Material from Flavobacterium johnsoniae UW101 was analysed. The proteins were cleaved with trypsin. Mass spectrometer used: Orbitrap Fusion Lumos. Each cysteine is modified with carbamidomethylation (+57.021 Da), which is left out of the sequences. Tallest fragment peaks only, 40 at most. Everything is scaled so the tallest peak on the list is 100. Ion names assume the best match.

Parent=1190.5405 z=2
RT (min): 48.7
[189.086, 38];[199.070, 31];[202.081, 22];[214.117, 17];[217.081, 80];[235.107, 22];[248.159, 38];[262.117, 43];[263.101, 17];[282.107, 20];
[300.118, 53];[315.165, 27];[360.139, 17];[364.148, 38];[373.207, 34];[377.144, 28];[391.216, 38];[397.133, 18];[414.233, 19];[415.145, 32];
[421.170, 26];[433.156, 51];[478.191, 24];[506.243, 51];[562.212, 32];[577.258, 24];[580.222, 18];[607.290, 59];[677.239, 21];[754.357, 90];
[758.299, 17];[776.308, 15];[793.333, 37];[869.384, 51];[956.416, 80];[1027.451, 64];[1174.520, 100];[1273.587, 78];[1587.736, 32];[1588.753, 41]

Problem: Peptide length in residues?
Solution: Number of residues: 21.

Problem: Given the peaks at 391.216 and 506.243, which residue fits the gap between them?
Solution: The gap amounts to 115.027; the matching residue is aspartate (D) at residue mass 115.027.

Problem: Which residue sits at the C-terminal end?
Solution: K, lysine.

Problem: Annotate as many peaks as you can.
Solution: 248.159 y2 +TK; 391.216 y3 +E(+14.02); 506.243 y4 +D; 607.290 y5 +T; 754.357 y6 +F; 869.384 y7 +D; 956.416 y8 +S; 1027.451 y9 +A; 1174.520 y10 +F; 1273.587 y11 +V; 1587.736 y14 +SNI; 217.081 b2 +DT; 433.156 b4 +TD; 580.222 b5 +F; 793.333 b7 +NV; 373.207 y3-H2O; 199.070 b2-H2O; 300.118 b3-H2O; 415.145 b4-H2O; 562.212 b5-H2O; 677.239 b6-NH3; 776.308 b7-NH3; 189.086 a2; 202.081 int SN; 214.117 int NV; 235.107 int DF-CO; 262.117 int FN; 263.101 int DF; 315.165 int SNI; 360.139 int TDE(+14.02); 364.148 int TDF; 377.144 int DFN; 414.233 int VSNI; 421.170 int FASD; 478.191 int TDFN; 1588.753 y14 13C

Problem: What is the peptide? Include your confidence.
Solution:
1) DTTDFNVSNIVFASDFTDE(+14.02)TK - 0.90

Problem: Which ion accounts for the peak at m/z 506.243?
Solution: The peak at m/z 506.243 is y4: the last 4 residues (DETK), charge 1+.

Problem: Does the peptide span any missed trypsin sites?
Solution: No missed cleavages.